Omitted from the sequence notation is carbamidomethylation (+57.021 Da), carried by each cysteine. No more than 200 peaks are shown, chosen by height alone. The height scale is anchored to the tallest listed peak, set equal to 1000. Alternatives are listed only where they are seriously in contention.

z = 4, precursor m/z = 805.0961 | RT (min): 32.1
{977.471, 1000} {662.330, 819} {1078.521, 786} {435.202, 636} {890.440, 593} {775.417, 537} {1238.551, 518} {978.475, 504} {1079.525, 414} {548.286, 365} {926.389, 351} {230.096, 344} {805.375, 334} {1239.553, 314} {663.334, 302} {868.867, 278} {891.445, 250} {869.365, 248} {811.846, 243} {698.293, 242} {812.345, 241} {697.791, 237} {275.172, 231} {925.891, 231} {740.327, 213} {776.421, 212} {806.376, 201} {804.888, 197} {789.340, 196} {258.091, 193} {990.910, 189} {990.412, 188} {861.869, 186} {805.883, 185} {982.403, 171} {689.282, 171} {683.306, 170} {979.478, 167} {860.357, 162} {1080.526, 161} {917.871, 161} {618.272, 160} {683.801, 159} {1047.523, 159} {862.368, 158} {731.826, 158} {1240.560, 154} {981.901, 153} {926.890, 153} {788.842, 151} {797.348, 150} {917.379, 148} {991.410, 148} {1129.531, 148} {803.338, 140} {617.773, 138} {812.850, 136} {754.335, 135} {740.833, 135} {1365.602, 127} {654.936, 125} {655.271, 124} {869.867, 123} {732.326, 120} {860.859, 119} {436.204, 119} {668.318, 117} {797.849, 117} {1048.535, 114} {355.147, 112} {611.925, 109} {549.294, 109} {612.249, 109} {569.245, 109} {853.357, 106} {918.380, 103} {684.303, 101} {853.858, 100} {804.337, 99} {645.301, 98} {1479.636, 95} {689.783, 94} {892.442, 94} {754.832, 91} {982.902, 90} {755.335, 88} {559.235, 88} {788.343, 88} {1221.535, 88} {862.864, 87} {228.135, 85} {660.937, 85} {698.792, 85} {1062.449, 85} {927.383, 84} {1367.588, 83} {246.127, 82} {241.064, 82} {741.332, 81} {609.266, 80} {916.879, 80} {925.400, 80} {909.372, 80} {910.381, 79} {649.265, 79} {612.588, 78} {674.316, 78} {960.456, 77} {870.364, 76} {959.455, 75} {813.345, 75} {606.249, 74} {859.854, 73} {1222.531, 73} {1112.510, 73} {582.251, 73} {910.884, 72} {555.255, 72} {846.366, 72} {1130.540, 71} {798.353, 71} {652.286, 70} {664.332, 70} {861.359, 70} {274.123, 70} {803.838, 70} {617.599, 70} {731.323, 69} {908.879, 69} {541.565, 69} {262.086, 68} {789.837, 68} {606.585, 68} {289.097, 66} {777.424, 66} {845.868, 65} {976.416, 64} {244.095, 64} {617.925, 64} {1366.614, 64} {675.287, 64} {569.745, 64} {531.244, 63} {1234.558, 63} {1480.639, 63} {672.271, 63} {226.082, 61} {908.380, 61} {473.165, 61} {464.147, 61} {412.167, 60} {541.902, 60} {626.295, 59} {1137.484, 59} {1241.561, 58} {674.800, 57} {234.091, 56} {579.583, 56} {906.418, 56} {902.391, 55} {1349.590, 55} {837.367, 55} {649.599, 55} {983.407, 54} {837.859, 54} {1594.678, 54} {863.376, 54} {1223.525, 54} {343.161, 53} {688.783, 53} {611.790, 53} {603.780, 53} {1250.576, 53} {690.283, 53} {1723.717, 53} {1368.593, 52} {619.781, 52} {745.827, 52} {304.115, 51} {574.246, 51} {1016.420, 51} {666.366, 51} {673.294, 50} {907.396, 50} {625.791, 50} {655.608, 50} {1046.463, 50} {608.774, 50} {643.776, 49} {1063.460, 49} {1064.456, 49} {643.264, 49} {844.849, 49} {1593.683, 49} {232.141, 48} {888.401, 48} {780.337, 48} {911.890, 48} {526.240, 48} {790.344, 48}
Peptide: CPPGFTQHHTACIDNNECTSDINLCGAK
Conf.: almost certain
Elemental formula: C130H201N41O47S4
Calculated monoisotopic mass: 3216.3481 Da
Precursor mass error: +2.2 ppm
Measured neutral mass: 3216.355 Da
Annotation:
y3	275.172
y4	435.202
y5	548.286
y6	662.330
y7	775.417
y8	890.440
y9	977.471
y10	1078.521
y11	1238.551
y11^2+	619.781
y12	1367.588
y22^3+	853.357
b2	258.091
b3	355.147
b4	412.167
b5	559.235
b7	788.343
b8	925.400
b9	1062.449
b10^2+	582.251
b11	1234.558
b11^2+	617.773
b12^2+	697.791
b13^2+	754.335
b14^2+	811.846
b14^3+	541.565
b15^2+	868.867
b15^3+	579.583
b16^2+	925.891
b16^3+	617.599
b17^2+	990.412
y6-17	645.301
y9-18	959.455
y9-17	960.456
y10-17^2+	531.244
y11-17	1221.535
y12-18	1349.590
y12-18^2+	675.287
y14-18^2+	789.340
b8-18	907.396
b8-17	908.380
b11-18^2+	608.774
b11-17^2+	609.266
b12-18^2+	688.783
b12-17^2+	689.282
b13-17^2+	745.827
b14-17^2+	803.338
b15-18^2+	859.854
b15-17^2+	860.357
b16-18^2+	916.879
b16-17^2+	917.379
b17-17^2+	981.901
a2	230.096
int. NE-18	226.082
int. IN	228.135
int. CT-28	234.091
int. NE	244.095
int. CI-28	246.127
int. CT	262.086
int. CI	274.123
int. CGA	289.097
int. TSD	304.115
int. IDN	343.161
int. CTSD	464.147
int. DNNE	473.165
int. PGFTQH	668.318
y4 13C	436.204
b14^3+ 13C	541.902
y5 13C	549.294
b11^2+ 13C	618.272
y6 13C	663.334
y6 13C2	664.332
b12-17^2+ 13C	689.783
b12-17^2+ 13C2	690.283
b12^2+ 13C	698.293
b12^2+ 13C2	698.792
b13^2+ 13C	754.832
b13^2+ 13C2	755.335
y7 13C	776.421
y7 13C2	777.424
y14-18^2+ 13C	789.837
y14-18^2+ 13C2	790.344
b14-17^2+ 13C	803.838
b14-17^2+ 13C2	804.337
b14^2+ 13C	812.345
b14^2+ 13C2	812.850
b14^2+ 13C3	813.345
b15-17^2+ 13C	860.859
b15-17^2+ 13C2	861.359
b15^2+ 13C	869.365
b15^2+ 13C2	869.867
b15^2+ 13C3	870.364
y8 13C	891.445
y8 13C2	892.442
b16^2+ 13C	926.389
b16^2+ 13C2	926.890
y9 13C	978.475
y9 13C2	979.478
b17-17^2+ 13C	982.403
b17-17^2+ 13C2	982.902
b17-17^2+ 13C3	983.407
b17^2+ 13C	990.910
b17^2+ 13C2	991.410
b9 13C	1063.460
b9 13C2	1064.456
y10 13C	1079.525
y10 13C2	1080.526
y11-17 13C	1222.531
y11-17 13C2	1223.525
y11 13C	1239.553
y11 13C2	1240.560
y11 13C3	1241.561
y12 13C	1368.593

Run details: Species: Sus scrofa domesticus. The sample: material: decellularized heart extracellular matrix hydrogel. Digestion: trypsin. Mass spectrometer Q Exactive HF, fragmentation HCD.